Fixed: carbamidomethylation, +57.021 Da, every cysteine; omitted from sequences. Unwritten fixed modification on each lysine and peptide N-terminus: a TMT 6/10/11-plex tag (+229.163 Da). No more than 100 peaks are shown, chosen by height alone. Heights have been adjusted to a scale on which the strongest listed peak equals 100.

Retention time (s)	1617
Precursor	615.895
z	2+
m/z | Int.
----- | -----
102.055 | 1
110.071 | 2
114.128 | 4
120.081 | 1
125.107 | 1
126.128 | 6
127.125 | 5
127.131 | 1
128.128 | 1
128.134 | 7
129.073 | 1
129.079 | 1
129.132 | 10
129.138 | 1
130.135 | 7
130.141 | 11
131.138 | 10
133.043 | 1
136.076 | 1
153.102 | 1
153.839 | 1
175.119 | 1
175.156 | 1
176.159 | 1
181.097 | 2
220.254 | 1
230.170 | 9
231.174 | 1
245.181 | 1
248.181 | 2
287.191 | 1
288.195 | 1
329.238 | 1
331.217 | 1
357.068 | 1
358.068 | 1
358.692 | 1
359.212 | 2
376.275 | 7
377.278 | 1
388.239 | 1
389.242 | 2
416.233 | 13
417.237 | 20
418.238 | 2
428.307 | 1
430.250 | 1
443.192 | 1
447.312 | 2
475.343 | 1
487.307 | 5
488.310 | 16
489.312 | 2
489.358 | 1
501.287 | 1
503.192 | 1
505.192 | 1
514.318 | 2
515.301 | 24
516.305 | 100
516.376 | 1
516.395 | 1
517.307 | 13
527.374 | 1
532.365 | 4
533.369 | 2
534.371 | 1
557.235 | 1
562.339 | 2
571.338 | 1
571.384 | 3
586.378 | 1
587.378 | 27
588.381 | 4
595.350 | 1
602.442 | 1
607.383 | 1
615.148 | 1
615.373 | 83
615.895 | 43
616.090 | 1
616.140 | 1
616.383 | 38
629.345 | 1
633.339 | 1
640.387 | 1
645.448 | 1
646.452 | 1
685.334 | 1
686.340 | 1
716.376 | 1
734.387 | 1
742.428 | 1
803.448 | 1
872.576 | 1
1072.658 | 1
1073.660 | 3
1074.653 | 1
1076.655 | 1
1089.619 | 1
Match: EAAQIIK
Confidence: 70%
Next best: something unlisted, probability 30%
Neutral mass: 1229.775 Da
Ions assigned:
- immonium E, 102.055
- tag reporter, 126.128
- tag reporter, 127.125
- tag reporter, 127.131
- tag reporter, 128.128
- tag reporter, 128.134
- tag reporter, 129.132
- tag reporter, 129.138
- tag reporter, 130.135
- tag reporter, 130.141
- tag reporter, 131.138
- whole tag, 230.170
- whole tag isotope, 231.174
- a1, 331.217
- b1, 359.212
- y1, 376.275
- y1 isotope, 377.278
- b2, 430.250
- y2, 489.358
- b3, 501.287
- y3, 602.442
- precursor-NH3++, 607.383
- precursor++, 615.895
- b4, 629.345
- b5, 742.428
- y6, 872.576

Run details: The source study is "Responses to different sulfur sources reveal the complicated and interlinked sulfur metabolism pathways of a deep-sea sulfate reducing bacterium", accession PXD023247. Sampled organism(s): Oceanidesulfovibrio marinus. Conditions of this sample: run type: fraction series; strain: CS1; material: cells. Proteins were digested with trypsin. Spectra were recorded on Q Exactive Plus using HCD fragmentation.